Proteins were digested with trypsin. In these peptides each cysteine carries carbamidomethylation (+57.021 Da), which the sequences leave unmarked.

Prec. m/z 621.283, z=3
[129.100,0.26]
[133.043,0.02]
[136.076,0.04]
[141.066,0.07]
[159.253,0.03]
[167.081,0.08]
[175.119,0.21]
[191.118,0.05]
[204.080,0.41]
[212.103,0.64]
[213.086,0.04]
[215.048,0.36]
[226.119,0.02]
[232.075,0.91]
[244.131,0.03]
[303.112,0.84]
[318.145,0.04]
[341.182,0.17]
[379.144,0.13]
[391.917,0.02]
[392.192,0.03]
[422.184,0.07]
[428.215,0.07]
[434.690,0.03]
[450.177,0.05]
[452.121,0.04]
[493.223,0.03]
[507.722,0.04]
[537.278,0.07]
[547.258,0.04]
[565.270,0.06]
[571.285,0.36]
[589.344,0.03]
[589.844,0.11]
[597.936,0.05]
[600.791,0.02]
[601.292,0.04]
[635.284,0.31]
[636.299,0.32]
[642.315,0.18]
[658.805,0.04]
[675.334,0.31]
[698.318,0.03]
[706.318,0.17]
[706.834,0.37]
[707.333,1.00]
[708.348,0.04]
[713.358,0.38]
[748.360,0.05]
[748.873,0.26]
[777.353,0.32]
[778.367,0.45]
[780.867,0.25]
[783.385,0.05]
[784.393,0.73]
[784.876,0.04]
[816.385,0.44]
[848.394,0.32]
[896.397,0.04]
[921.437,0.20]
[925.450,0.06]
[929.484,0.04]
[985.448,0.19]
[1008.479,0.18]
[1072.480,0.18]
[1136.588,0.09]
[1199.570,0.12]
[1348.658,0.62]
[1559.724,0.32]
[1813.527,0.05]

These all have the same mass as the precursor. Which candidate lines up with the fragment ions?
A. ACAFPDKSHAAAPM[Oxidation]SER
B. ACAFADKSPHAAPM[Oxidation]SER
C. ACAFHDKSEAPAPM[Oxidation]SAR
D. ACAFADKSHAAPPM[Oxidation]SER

ACAFPDKSHAAAPM[Oxidation]SER, choice A. b and y ions matched to peaks: 16 for A, 10 for B, 6 for C and 8 for D.

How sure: 99%
Assigned peaks:
b2 232.075
b3 303.112
y8-64 784.393
y13-64 1348.658
a2 204.080
y7-64 713.358
y13^2+ 706.834
y5-64 571.285
y7 777.353
y8 848.394
y14 1559.724
y5 635.284
y1 175.119
y9 985.448
y6-64 642.315
y10 1072.480
y10-64 1008.479
internal PDK 341.182
y6 706.318
internal CAF 379.144
a4 422.184
internal PDKS 428.215
internal PDKSH 565.270
b4 450.177
y5^2+ 318.145
b9^2+ 507.722
y13-17^2+ 698.318
y9^2+ 493.223
y11^2+ 600.791
immonium C(cam) 133.043